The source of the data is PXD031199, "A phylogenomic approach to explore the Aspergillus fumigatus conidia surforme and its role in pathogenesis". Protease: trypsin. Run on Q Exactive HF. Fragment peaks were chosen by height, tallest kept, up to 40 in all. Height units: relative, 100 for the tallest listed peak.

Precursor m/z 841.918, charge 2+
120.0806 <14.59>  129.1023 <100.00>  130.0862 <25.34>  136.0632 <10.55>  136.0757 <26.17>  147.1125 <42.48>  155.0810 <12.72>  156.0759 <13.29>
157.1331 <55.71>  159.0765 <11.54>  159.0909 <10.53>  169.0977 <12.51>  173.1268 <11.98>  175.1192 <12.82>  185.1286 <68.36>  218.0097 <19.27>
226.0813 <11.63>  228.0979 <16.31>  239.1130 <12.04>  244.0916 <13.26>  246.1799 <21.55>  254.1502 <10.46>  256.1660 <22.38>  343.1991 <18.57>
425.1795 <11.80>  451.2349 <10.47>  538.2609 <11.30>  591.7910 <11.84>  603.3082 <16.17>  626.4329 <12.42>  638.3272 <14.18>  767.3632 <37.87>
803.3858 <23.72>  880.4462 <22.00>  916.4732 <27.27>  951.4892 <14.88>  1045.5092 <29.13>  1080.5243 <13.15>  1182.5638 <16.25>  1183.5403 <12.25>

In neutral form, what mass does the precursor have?
It comes to 1681.821 Da, via (m/z − 1.00728) × 2.

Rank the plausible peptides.
ALASSAHELAENENVK, secure

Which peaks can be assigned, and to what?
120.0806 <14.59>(?)  129.1023 <100.00>(y1-H2O)  130.0862 <25.34>(y1-NH3)  136.0632 <10.55>(?)  136.0757 <26.17>(?)  147.1125 <42.48>(y1)  155.0810 <12.72>(?)  156.0759 <13.29>(?)
157.1331 <55.71>(a2)  159.0765 <11.54>(int. AS)  159.0909 <10.53>(?)  169.0977 <12.51>(?)  173.1268 <11.98>(?)  175.1192 <12.82>(?)  185.1286 <68.36>(b2)  218.0097 <19.27>(?)
226.0813 <11.63>(int. EN-H2O)  228.0979 <16.31>(?)  239.1130 <12.04>(?)  244.0916 <13.26>(int. EN)  246.1799 <21.55>(y2)  254.1502 <10.46>(?)  256.1660 <22.38>(b3)  343.1991 <18.57>(b4)
425.1795 <11.80>(int. SAHE)  451.2349 <10.47>(?)  538.2609 <11.30>(?)  591.7910 <11.84>(y10++)  603.3082 <16.17>(y5)  626.4329 <12.42>(?)  638.3272 <14.18>(b7)  767.3632 <37.87>(b8)
803.3858 <23.72>(y7)  880.4462 <22.00>(b9)  916.4732 <27.27>(y8)  951.4892 <14.88>(b10)  1045.5092 <29.13>(y9)  1080.5243 <13.15>(b11)  1182.5638 <16.25>(y10)  1183.5403 <12.25>(?)

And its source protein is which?
Mitochondrial import inner membrane translocase subunit tim44 (IFM60648_03741, A0ABQ1A3M8, Aspergillus lentulus), residues 156 to 171; it is shared, with other genes numbering 1.

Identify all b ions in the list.
b2, b3, b4, b7, b8, b9, b10 and b11.